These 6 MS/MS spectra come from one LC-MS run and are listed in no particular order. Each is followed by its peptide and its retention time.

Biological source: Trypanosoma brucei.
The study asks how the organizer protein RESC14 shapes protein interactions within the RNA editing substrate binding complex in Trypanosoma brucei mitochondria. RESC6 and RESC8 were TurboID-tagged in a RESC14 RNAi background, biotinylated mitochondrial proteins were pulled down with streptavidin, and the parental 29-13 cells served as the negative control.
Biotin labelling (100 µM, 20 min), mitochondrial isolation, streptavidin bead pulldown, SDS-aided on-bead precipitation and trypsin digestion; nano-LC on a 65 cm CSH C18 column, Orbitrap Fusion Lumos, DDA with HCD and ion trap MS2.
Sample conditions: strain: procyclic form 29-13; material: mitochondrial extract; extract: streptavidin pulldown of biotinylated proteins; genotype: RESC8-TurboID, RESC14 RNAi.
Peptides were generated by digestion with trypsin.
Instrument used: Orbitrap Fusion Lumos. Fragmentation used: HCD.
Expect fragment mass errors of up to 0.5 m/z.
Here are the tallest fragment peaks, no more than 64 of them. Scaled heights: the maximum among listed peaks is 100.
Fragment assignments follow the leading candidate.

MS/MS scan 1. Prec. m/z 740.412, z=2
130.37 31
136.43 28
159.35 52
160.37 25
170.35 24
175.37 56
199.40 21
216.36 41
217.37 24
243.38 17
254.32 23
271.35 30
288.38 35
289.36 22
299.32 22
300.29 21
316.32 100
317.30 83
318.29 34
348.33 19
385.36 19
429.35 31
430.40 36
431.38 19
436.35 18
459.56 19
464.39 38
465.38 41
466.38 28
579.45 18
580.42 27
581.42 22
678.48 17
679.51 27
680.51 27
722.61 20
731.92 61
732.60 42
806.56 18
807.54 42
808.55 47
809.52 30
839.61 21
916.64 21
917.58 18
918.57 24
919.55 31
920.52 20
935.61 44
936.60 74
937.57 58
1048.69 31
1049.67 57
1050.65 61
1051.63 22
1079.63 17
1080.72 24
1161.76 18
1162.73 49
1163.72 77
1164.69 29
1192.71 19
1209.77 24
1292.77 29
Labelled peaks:
175.37 → y1
254.32 → b2-NH3
271.35 → b2
288.38 → y2
839.61 → y6
916.64 → b7
1079.63 → b8
1080.72 → y8
1192.71 → b9
1209.77 → y9
Peptide call: NREQLFQYLIR - 99%
RT: 53.5 min

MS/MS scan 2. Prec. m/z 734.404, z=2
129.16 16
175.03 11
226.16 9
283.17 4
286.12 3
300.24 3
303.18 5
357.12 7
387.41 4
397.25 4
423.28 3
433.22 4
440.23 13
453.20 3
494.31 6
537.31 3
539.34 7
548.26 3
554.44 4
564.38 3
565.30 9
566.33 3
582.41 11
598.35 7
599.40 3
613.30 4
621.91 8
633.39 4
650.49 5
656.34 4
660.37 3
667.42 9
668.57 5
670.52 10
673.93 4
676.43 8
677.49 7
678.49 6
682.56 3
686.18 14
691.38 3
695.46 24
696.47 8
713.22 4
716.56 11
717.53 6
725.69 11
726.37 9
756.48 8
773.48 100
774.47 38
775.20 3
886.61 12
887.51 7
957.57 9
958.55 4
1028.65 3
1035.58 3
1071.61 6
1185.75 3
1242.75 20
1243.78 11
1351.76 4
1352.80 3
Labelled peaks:
175.03 → y1
226.16 → b2
283.17 → b3
286.12 → y2-NH3
303.18 → y2
387.41 → y6^2+
397.25 → b4
423.28 → y3-NH3
440.23 → y3
494.31 → b5-NH3
539.34 → y4
554.44 → a6
564.38 → b6-H2O
565.30 → b6-NH3
566.33 → b6-NH3 isotope
582.41 → b6
621.91 → y11^2+
667.42 → a7
676.43 → y5
686.18 → y12^2+
695.46 → b7
696.47 → b7 isotope
725.69 → precursor-H2O^2+
726.37 → precursor-NH3^2+
756.48 → y6-NH3
773.48 → y6
774.47 → y6 isotope
886.61 → y7
887.51 → y7 isotope
957.57 → y8
958.55 → y8 isotope
1028.65 → b10
1071.61 → y9
1185.75 → y10
1242.75 → y11
1243.78 → y11 isotope
Peptide call: PKGNNAIPHVHQR - 99%
RT: 20.6 min

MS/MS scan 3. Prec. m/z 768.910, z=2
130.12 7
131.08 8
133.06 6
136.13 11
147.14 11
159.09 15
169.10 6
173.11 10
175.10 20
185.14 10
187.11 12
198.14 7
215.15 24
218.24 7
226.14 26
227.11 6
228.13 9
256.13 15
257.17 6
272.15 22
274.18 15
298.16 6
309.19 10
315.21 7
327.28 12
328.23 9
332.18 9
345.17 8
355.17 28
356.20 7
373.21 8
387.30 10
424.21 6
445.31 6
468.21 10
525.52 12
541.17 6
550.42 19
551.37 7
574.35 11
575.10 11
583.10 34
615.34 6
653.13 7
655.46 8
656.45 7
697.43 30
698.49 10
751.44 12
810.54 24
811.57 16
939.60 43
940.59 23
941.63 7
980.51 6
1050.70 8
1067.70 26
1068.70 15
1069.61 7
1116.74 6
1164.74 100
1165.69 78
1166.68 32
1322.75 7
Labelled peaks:
136.13 → Y immonium
175.10 → y1
187.11 → a2
198.14 → b2-NH3
215.15 → b2
256.13 → y2-H2O
272.15 → b3
274.18 → y2
345.17 → a4
355.17 → b4-H2O
373.21 → b4
387.30 → y3
525.52 → y8-H2O^2+
550.42 → y4
551.37 → y4 isotope
583.10 → y9^2+
697.43 → y5
698.49 → y5 isotope
810.54 → y6
811.57 → y6 isotope
939.60 → y7
940.59 → y7 isotope
1050.70 → y8-NH3
1067.70 → y8
1068.70 → y8 isotope
1164.74 → y9
1165.69 → y9 isotope
1322.75 → y11
Peptide call: VDGTPQELFYLVR - 99%
RT: 65.3 min

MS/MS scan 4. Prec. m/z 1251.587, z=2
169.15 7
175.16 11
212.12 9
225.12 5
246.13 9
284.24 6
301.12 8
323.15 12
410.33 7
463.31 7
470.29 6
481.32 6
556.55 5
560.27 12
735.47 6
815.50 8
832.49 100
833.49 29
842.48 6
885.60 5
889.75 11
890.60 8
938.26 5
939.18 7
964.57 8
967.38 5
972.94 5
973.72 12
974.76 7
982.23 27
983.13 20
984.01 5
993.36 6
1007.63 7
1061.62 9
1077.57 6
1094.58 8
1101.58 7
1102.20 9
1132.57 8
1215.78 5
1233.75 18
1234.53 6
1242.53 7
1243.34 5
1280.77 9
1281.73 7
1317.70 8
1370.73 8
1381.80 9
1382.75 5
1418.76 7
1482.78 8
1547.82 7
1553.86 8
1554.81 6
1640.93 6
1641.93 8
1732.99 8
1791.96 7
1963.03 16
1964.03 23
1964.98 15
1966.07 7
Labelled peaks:
175.16 → y1
212.12 → b3-H2O
301.12 → b4
735.47 → y6
815.50 → y7-NH3
832.49 → y7
833.49 → y7 isotope
1061.62 → y10
1101.58 → y23^2+
1132.57 → y11
1317.70 → y13
1370.73 → b16
1418.76 → y14
1547.82 → y15
Peptide call: ASAAPVSGEGGAETGQAGGDPPTNTFR - 99%
RT: 34.6 min

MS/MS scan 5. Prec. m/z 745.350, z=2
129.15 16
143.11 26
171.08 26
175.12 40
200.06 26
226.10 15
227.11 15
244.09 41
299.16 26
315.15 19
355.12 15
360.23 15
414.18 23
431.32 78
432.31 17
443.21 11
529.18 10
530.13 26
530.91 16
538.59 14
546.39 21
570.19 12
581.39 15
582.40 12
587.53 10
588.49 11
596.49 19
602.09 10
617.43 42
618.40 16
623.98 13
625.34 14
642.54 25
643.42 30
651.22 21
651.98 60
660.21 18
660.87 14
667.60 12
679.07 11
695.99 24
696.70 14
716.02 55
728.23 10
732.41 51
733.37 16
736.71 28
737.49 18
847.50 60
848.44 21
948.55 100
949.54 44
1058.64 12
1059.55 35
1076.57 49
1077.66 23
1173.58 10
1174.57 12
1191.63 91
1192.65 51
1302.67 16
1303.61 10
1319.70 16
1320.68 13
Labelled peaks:
143.11 → a2
171.08 → b2
175.12 → y1
299.16 → b3
360.23 → y3
414.18 → b4
431.32 → y4
432.31 → y4 isotope
546.39 → y5
596.49 → y11^2+
617.43 → y6
618.40 → y6 isotope
625.34 → b6-H2O
643.42 → b6
695.99 → y13^2+
732.41 → y7
733.37 → y7 isotope
847.50 → y8
848.44 → y8 isotope
948.55 → y9
949.54 → y9 isotope
1059.55 → b10
1076.57 → y10
1077.66 → y10 isotope
1173.58 → y11-H2O
1174.57 → y11-NH3
1191.63 → y11
1192.65 → y11 isotope
1302.67 → y12-NH3
1303.61 → y12-NH3 isotope
1319.70 → y12
1320.68 → y12 isotope
Peptide call: VAQDQTDDADAGKR - 99%
RT: 17.1 min

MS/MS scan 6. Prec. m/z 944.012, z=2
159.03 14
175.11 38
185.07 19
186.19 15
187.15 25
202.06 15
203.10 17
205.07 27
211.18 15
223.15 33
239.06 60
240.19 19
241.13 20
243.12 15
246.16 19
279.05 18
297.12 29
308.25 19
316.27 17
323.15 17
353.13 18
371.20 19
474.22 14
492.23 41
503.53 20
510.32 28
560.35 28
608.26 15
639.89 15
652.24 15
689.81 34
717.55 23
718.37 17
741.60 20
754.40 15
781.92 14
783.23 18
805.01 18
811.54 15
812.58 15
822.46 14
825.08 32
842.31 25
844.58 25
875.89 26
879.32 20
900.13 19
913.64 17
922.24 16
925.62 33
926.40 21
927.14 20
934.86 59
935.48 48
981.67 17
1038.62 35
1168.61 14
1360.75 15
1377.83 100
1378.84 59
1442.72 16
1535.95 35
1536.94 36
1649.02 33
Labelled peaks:
175.11 → y1
211.18 → a2
239.06 → b2
492.23 → b5-H2O
510.32 → b5
689.81 → y12^2+
825.08 → y15^2+
844.58 → y7
934.86 → precursor-H2O^2+
981.67 → y8
1038.62 → y9
1360.75 → y12-NH3
1377.83 → y12
1378.84 → y12 isotope
1535.95 → y14
1536.94 → y14 isotope
1649.02 → y15
Peptide call: HTLGTPLEGHNLETVIR - 99%
RT: 44.3 min